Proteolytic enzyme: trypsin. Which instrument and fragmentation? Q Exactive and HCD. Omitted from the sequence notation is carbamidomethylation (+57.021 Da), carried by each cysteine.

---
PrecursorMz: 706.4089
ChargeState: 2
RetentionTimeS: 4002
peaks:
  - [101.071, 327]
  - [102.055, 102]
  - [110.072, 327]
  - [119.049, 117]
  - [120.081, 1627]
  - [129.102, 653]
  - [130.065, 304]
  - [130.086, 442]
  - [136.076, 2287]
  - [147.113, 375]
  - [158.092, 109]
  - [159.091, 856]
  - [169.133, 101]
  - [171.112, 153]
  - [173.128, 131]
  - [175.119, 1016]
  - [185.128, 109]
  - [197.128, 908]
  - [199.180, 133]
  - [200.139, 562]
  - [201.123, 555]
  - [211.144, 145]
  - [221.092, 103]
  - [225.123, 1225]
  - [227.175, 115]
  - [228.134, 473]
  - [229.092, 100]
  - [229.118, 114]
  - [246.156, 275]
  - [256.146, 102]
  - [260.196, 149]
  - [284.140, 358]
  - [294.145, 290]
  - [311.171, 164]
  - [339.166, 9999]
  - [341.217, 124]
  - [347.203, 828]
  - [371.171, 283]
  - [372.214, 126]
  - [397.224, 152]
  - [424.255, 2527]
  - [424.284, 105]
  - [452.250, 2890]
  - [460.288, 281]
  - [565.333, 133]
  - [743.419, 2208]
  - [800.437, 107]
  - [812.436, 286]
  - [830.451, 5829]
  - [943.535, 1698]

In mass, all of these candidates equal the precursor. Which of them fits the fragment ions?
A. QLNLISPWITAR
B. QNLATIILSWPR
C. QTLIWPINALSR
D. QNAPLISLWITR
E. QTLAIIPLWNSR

Candidate A. A count of matched b and y ions gives 8 for A, 1 for B, 1 for C, 1 for D and 1 for E.

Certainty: near certain
Peak assignments: a1 at 101.071 | y1-NH3 at 158.092 | imm W at 159.091 | internal IS-CO at 173.128 | y1 at 175.119 | internal LI-CO at 199.180 | internal LN-CO at 200.139 | internal IS at 201.123 | b2-NH3 at 225.123 | internal LI at 227.175 | internal LN at 228.134 | y2 at 246.156 | internal PW-CO at 256.146 | internal PW at 284.140 | b3-NH3 at 339.166 | internal LNL at 341.217 | y3 at 347.203 | internal SPW at 371.171 | y6^2 at 372.214 | internal PWI at 397.224 | b4-NH3 at 452.250 | y4 at 460.288 | b5-NH3 at 565.333 | y6 at 743.419 | y7-H2O at 812.436 | y7 at 830.451 | y8 at 943.535